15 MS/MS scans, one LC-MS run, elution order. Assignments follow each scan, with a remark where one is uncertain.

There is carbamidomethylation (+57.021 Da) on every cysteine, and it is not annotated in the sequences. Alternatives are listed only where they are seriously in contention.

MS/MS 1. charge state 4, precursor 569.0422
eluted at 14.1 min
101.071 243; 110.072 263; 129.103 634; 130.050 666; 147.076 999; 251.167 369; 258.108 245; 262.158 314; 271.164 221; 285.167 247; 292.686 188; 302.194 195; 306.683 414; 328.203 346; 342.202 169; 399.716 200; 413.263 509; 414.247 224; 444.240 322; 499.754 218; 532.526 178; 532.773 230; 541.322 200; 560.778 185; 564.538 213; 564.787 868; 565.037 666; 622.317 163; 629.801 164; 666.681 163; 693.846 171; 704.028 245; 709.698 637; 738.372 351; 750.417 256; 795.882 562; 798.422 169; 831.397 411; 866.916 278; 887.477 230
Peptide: RQKQAADAEMEKHKKFAEQ
Reliability: very high
Chemical formula: C96H157N31O31S
Neutral mass: 2272.140 Da
Residues whose order the peaks leave open: R1-Q2, A8-E9, M10-E11, K15-A17
Peak identities: 101.071 = imm Q, 110.072 = imm H, 130.050 = y1-NH3, 147.076 = y1, 258.108 = y2-H2O, 262.158 = b4-H2O(2+), 271.164 = b4(2+), 285.167 = b2, 306.683 = b5(2+), 342.202 = b6(2+), 399.716 = b7(2+), 413.263 = b3, 444.240 = y7(2+), 499.754 = b9(2+), 541.322 = b4, 564.538 = precursor-H2O(4+), 564.787 = precursor-NH3(4+), 565.037 = precursor-NH3(4+)+i, 622.317 = y5, 629.801 = b11(2+), 666.681 = b17(3+), 693.846 = b12(2+), 709.698 = b18(3+), 738.372 = y12(2+), 750.417 = y6, 795.882 = y13(2+), 798.422 = b7, 831.397 = y14(2+), 866.916 = y15(2+), 887.477 = y7

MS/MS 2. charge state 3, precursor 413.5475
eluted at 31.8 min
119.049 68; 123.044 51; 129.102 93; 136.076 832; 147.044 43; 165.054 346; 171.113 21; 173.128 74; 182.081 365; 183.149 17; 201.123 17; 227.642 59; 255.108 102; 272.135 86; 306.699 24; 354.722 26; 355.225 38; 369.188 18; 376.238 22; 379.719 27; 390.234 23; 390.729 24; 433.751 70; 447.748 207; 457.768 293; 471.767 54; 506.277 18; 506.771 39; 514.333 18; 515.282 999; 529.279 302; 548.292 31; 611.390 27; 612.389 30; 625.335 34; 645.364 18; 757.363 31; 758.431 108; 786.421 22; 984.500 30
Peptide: DRPIGGR(+28.03)GGYY
Reliability: high
Chemical formula: C55H83N17O16
Neutral mass: 1237.621 Da
Residues whose order the peaks leave open: D1-R2, G5-R7
Peak identities: 136.076 = imm Y, 171.113 = internal IG, 182.081 = y1, 255.108 = b2-NH3, 272.135 = b2, 369.188 = b3, 390.729 = b7(2+), 447.748 = b9(2+), 529.279 = b10(2+), 757.363 = y7

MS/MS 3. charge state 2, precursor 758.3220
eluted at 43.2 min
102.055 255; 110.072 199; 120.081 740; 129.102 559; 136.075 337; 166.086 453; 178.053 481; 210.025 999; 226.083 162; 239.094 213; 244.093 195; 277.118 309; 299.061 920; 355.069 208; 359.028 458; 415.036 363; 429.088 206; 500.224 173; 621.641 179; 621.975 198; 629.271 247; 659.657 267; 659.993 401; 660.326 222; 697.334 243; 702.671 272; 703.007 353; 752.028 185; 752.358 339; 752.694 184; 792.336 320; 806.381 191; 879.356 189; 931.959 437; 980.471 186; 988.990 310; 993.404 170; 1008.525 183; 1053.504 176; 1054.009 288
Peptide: RPMDEYSNQNNF with an M+1 precursor
Reliability: very high
Chemical formula: C63H91N19O23S
Neutral mass: 1514.629 Da (M+1 peak)
Residues whose order the peaks leave open: R1-D4, Q9-N11
Peak identities: 102.055 = imm E, 120.081 = imm F, 136.075 = imm Y, 166.086 = y1, 500.224 = b4, 629.271 = b5, 792.336 = b6, 879.356 = b7, 993.404 = b8

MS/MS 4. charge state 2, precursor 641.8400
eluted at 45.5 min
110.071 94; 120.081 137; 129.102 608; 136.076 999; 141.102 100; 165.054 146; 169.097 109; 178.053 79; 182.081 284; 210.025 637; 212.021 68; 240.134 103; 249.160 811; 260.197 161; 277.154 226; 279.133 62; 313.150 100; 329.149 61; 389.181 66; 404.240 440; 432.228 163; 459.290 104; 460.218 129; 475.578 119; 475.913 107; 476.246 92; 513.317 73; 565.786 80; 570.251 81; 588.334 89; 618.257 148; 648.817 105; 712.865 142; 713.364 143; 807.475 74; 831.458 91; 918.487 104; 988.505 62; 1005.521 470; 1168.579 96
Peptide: IYSSGSVEAQKL with an M+1 precursor
Reliability: very high
Chemical formula: C56H92N14O20
Neutral mass: 1281.665 Da (M+1 peak)
Residues whose order the peaks leave open: G5-V7, A9-Q10, K11-L12
Peak identities: 136.076 = imm Y, 249.160 = a2, 260.197 = y2, 277.154 = b2, 459.290 = y4, 588.334 = y5, 831.458 = y8, 918.487 = y9, 1005.521 = y10, 1168.579 = y11

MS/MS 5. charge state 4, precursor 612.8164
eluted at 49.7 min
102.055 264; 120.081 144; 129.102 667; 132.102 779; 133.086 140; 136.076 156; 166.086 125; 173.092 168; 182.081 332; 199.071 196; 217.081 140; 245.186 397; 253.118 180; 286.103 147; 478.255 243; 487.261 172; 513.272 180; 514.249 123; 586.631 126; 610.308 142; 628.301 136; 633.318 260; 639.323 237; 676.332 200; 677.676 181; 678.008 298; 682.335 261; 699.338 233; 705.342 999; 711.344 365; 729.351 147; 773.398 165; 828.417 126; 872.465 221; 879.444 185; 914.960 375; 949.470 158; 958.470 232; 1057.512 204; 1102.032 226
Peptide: KAGQENISVSKRDTAGDASESALL with an M+1 precursor
Reliability: high
Chemical formula: C100H171N31O40
Neutral mass: 2447.236 Da (M+1 peak)
Residues whose order the peaks leave open: K1-N6, I7-S8, V9-D17
Peak identities: 102.055 = imm E, 120.081 = b3-H2O(2+), 132.102 = y1, 173.092 = internal TA, 199.071 = internal DT-H2O, 217.081 = internal DT, 245.186 = y2, 487.261 = internal SKRD, 586.631 = b17(3+), 610.308 = b18(3+), 628.301 = b6, 639.323 = b19(3+), 682.335 = b20(3+), 711.344 = b21(3+), 828.417 = b8, 879.444 = b17(2+), 914.960 = b18(2+), 949.470 = b19-H2O(2+), 958.470 = b19(2+), 1057.512 = b21-H2O(2+), 1102.032 = b22(2+)

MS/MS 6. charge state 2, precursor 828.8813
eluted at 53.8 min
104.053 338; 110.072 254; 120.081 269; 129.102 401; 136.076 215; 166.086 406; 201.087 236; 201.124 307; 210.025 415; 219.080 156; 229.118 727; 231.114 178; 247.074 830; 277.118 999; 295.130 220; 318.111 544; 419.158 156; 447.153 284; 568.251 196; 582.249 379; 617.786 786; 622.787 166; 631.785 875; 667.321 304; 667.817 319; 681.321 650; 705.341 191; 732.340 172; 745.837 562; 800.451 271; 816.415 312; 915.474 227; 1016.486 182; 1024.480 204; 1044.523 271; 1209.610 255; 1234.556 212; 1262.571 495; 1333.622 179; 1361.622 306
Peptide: MDAEGKSRGCAVVEF with an M+1 precursor
Reliability: very high
Chemical formula: C68H110N20O24S2
Neutral mass: 1655.748 Da (M+1 peak)
Residues whose order the peaks leave open: M1-D2, G5-K6, S7-A11
Peak identities: 104.053 = imm M, 120.081 = imm F, 166.086 = y1, 201.087 = internal AE, 201.124 = internal VE-CO, 219.080 = a2, 229.118 = internal VE, 247.074 = b2, 277.118 = y2-H2O, 295.130 = y2, 318.111 = b3, 419.158 = a4, 447.153 = b4, 582.249 = b11(2+), 622.787 = b12-H2O(2+), 631.785 = b12(2+), 681.321 = b13(2+), 705.341 = y13(2+), 745.837 = b14(2+), 1024.480 = y9, 1209.610 = y11, 1234.556 = a12, 1262.571 = b12, 1361.622 = b13

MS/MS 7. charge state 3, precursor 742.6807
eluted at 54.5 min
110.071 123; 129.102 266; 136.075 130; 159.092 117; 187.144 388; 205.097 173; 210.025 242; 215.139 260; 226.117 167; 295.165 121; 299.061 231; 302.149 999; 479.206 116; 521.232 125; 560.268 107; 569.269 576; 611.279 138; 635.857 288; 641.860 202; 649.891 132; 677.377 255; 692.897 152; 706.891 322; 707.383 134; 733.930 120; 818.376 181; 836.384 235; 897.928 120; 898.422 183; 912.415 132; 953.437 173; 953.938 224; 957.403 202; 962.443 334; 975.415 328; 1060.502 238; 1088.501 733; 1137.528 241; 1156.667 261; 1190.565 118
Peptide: VCEERDVSLPQSEHKEPW with an M+1 precursor
Reliability: high
Chemical formula: C95H145N27O33S
Neutral mass: 2225.020 Da (M+1 peak)
Residues whose order the peaks leave open: V1-S8, P10-Q11, S12-K15
Peak identities: 110.071 = imm H, 159.092 = imm W, 205.097 = y1, 226.117 = internal PQ, 302.149 = y2, 479.206 = b8-H2O(2+), 560.268 = y9-H2O(2+), 569.269 = y9(2+), 897.928 = b15(2+), 898.422 = b15(2+)+i, 912.415 = y7, 953.437 = b16-H2O(2+), 953.938 = b16-NH3(2+), 957.403 = b8-H2O, 962.443 = b16(2+), 975.415 = b8, 1060.502 = a9, 1088.501 = b9, 1137.528 = y9

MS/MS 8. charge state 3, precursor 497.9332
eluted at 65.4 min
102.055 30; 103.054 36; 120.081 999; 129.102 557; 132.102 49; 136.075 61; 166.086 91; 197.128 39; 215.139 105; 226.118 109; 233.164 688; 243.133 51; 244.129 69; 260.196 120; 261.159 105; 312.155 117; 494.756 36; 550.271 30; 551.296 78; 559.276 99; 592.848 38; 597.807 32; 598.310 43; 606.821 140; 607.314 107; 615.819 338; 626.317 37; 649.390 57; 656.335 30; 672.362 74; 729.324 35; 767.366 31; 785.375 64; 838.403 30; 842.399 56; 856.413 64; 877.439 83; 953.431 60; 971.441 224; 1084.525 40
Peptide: FIELQREEADKL with an M+1 precursor
Reliability: very high
Chemical formula: C66H107N17O22
Neutral mass: 1490.778 Da (M+1 peak)
Residues whose order the peaks leave open: Q5-D10
Peak identities: 102.055 = imm E, 120.081 = imm F, 132.102 = y1, 215.139 = internal IE-CO, 233.164 = a2, 243.133 = internal IE, 244.129 = internal DK, 260.196 = y2, 261.159 = b2, 494.756 = y8(2+), 550.271 = b9-NH3(2+), 551.296 = y9(2+), 615.819 = y10(2+), 672.362 = y11(2+)

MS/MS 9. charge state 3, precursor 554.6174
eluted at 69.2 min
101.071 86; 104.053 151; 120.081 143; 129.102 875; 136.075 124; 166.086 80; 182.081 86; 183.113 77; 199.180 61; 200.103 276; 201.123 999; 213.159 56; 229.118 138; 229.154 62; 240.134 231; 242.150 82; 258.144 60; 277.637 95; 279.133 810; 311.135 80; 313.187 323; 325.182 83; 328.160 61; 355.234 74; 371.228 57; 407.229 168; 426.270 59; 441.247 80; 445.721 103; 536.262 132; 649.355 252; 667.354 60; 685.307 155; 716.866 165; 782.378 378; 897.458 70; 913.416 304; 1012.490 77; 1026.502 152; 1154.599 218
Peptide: DLPRQGDMVLEKPY with an M+1 precursor
Reliability: very high
Chemical formula: C73H117N19O23S
Neutral mass: 1660.830 Da (M+1 peak)
Residues whose order the peaks leave open: D1-L2, P3-G6, L10-E11
Peak identities: 101.071 = imm Q, 104.053 = imm M, 136.075 = imm Y, 182.081 = y1, 201.123 = a2, 213.159 = internal VL, 229.118 = b2, 240.134 = internal EK-H2O, 258.144 = internal EK, 279.133 = y2, 325.182 = y5(2+), 371.228 = internal LEK, 407.229 = y3, 649.355 = y5, 667.354 = b6, 685.307 = internal PRQGDM, 716.866 = y12(2+), 782.378 = b7, 913.416 = b8, 1012.490 = b9

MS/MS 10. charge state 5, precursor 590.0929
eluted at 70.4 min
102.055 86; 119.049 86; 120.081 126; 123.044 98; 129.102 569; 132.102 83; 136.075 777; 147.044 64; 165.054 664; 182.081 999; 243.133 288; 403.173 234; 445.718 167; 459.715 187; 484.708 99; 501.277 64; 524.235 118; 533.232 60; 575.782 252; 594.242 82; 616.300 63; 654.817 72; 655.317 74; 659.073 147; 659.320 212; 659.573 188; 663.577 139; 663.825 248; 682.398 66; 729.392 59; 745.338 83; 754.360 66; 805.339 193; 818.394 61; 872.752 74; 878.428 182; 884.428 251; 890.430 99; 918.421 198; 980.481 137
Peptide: KTEADAEKTFEEKQGTEIDGRSISLY with an M+1 precursor
Reliability: low
Neutral mass: 2945.428 Da (M+1 peak)
Peak identities: 102.055 = imm E, 120.081 = imm F, 136.075 = imm Y, 182.081 = y1, 616.300 = b6, 745.338 = b7, 754.360 = b13(2+), 818.394 = b14(2+), 884.428 = b24(3+)

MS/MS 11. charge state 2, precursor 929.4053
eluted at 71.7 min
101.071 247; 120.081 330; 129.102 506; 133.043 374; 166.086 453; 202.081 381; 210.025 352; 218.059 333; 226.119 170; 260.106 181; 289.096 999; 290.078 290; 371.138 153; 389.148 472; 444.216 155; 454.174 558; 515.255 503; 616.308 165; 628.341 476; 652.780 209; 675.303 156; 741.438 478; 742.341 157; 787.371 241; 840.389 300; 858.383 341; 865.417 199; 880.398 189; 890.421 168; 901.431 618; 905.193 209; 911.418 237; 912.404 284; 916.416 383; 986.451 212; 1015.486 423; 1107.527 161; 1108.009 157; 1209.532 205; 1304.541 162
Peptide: AAQEKQMEVCEVCGAF with an M+1 precursor
Reliability: high
Chemical formula: C76H121N21O27S3
Neutral mass: 1856.796 Da (M+1 peak)
Residues whose order the peaks leave open: A1-M7, C10-E11, C13-A15
Peak identities: 101.071 = imm Q, 120.081 = imm F, 133.043 = imm C(cam), 166.086 = y1, 289.096 = internal CGA, 371.138 = internal QME-H2O, 389.148 = internal QME, 454.174 = y4, 652.780 = b11(2+), 787.371 = b7, 916.416 = b8, 1015.486 = b9, 1304.541 = b11

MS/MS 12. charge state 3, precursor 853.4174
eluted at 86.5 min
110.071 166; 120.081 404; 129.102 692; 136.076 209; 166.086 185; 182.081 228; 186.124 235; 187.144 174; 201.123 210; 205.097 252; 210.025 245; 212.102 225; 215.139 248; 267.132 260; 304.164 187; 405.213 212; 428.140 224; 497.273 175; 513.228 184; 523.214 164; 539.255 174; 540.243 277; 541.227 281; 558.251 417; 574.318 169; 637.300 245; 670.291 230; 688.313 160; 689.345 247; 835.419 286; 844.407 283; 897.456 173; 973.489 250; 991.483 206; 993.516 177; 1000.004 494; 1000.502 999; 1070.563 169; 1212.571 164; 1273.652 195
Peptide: GSADNIPNLKDSLEEGQVDDAGKAL with an M+2 precursor
Reliability: low
Neutral mass: 2557.230 Da (M+2 peak)
Peak identities: 428.140 = b5-NH3, 540.243 = b6-H2O, 541.227 = b6-NH3, 558.251 = b6, 574.318 = y6, 637.300 = b7-H2O, 689.345 = y7, 973.489 = y10, 991.483 = y19-NH3(2+), 1000.004 = y19(2+), 1000.502 = y19(2+)+i, 1212.571 = b12

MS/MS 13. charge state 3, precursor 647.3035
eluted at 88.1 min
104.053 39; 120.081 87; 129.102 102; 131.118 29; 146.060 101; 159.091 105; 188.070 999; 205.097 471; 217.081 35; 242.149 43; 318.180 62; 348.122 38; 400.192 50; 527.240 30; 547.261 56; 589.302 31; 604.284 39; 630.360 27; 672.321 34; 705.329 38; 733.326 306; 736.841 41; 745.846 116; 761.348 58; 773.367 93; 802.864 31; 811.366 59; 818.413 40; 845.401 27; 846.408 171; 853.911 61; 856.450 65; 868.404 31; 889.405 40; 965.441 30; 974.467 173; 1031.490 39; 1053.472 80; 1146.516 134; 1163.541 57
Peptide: RNEFGEIQGDKSEMIW with an M+1 precursor
Reliability: very high
Chemical formula: C84H127N23O28S
Neutral mass: 1938.889 Da (M+1 peak)
Residues whose order the peaks leave open: R1-E3, K11-E13
Peak identities: 104.053 = imm M, 120.081 = imm F, 159.091 = imm W, 205.097 = y1, 217.081 = internal SE, 242.149 = internal IQ, 318.180 = y2, 348.122 = internal SEM, 400.192 = b3, 547.261 = b4, 604.284 = b5, 672.321 = b12-H2O(2+), 705.329 = a6, 733.326 = b6, 736.841 = b13-H2O(2+), 745.846 = b13(2+), 761.348 = y13-H2O(2+), 811.366 = b14(2+), 818.413 = a7, 846.408 = b7, 965.441 = y8, 974.467 = b8, 1031.490 = b9, 1146.516 = b10

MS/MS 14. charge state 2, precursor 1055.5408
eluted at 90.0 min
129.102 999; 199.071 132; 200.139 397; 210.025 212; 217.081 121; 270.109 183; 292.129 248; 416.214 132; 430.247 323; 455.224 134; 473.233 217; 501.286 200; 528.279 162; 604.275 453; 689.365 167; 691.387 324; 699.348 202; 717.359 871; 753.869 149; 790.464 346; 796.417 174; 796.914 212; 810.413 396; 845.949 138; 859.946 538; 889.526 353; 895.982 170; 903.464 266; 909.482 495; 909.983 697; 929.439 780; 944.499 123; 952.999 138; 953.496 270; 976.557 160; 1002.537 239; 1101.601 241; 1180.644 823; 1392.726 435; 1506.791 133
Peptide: DTAKGMLPDPKNTHIVVSW with an M+1 precursor
Reliability: very high
Chemical formula: C94H149N25O28S
Neutral mass: 2109.067 Da (M+1 peak)
Residues whose order the peaks leave open: D1-T2, A3-K4, P8-D9, P10-H14
Peak identities: 199.071 = b2-H2O, 200.139 = internal AK, 217.081 = b2, 270.109 = b3-H2O, 292.129 = y2, 416.214 = b4, 430.247 = internal KGML, 455.224 = b5-H2O, 473.233 = b5, 604.275 = b6, 689.365 = a7, 691.387 = internal PKNTHI, 699.348 = b7-H2O, 717.359 = b7, 753.869 = b14(2+), 810.413 = b15(2+), 859.946 = b16(2+), 909.482 = b17(2+), 909.983 = b17(2+)+i, 929.439 = b9, 952.999 = b18(2+), 953.496 = b18(2+)+i, 1180.644 = y10, 1392.726 = y12

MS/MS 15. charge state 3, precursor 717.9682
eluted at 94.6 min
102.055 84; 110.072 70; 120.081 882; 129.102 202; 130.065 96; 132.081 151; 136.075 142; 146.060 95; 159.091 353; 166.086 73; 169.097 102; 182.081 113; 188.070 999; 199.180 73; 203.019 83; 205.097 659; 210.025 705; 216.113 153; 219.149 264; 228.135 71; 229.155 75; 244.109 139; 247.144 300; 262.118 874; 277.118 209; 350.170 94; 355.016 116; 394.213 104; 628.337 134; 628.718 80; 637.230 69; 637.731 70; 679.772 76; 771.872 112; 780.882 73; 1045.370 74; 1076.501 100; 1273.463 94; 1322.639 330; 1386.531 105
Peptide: LCHESCEENGGLFEVGAGW with an M+1 precursor
Reliability: high
Chemical formula: C91H131N25O32S2
Neutral mass: 2150.883 Da (M+1 peak)
Residues whose order the peaks leave open: L1-E8, N9-G11, F13-A17
Peak identities: 102.055 = imm E, 110.072 = imm H, 120.081 = imm F, 159.091 = imm W, 205.097 = y1, 228.135 = internal GGL, 244.109 = y2-H2O, 262.118 = y2, 628.718 = b11-NH3(2+), 637.230 = b11(2+), 637.731 = b11(2+)+i, 1045.370 = b8, 1273.463 = b11, 1386.531 = b12

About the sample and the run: organism=Homo sapiens. The sample: material: prefrontal cortex, sarkosyl-insoluble filament extract; clinical group: FTLD-TDP type C; extract: sarkosyl-insoluble, chymotrypsin digest; fraction: 2. Protein digestion was performed with chymotrypsin. MS/MS on Q Exactive Plus, fragmentation by HCD.